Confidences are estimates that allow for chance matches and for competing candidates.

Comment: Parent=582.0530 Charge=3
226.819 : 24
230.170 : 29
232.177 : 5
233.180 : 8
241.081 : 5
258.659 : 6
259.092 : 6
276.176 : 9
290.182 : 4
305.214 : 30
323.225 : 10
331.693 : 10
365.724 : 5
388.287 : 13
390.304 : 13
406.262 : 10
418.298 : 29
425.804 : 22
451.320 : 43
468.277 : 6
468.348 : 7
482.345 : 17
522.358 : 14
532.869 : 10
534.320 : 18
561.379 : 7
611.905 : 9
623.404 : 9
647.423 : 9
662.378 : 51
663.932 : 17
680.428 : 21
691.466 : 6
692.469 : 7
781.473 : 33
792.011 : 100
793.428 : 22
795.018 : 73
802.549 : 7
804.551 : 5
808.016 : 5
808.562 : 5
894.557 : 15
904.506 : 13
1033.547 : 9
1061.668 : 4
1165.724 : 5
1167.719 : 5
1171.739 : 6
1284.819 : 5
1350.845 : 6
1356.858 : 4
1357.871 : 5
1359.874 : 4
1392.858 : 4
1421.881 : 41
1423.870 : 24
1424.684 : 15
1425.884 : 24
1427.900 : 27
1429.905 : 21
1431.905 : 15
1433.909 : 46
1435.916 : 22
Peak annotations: 305.214 is tag ion | 390.304 is a1 | 418.298 is b1 | 425.804 is b2^2 | 451.320 is y1 | 482.345 is b3^2 | 522.358 is y2 | 532.869 is b4^2 | 561.379 is b5^2 | 611.905 is b6^2 | 623.404 is y3 | 647.423 is b7^2 | 663.932 is y7^2 | 680.428 is y4 | 781.473 is y5 | 894.557 is y6
Peptide call: (+304.21)-IK(+304.21)ITGTAK(+304.21)
Certainty: 99%
Modifications: a TMTpro tag on the N-terminus, a TMTpro tag on K2 and a TMTpro tag on K8
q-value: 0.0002
Protein: Uncharacterized protein (Bd2227, Q6MKZ9)
Taxon: Bdellovibrio bacteriovorus
Neutral mass: 1743.137 Da
Residues the ladder does not order: none

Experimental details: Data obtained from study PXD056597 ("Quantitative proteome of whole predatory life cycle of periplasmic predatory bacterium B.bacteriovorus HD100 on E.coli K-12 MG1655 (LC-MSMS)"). The sample originates from Bdellovibrio bacteriovorus HD100. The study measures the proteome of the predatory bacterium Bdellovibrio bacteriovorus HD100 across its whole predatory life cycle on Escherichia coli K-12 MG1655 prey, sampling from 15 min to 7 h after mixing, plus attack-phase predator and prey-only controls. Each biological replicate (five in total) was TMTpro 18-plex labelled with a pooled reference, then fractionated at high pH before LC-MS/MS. The sample was digested using trypsin. Instrument: Orbitrap Fusion Lumos.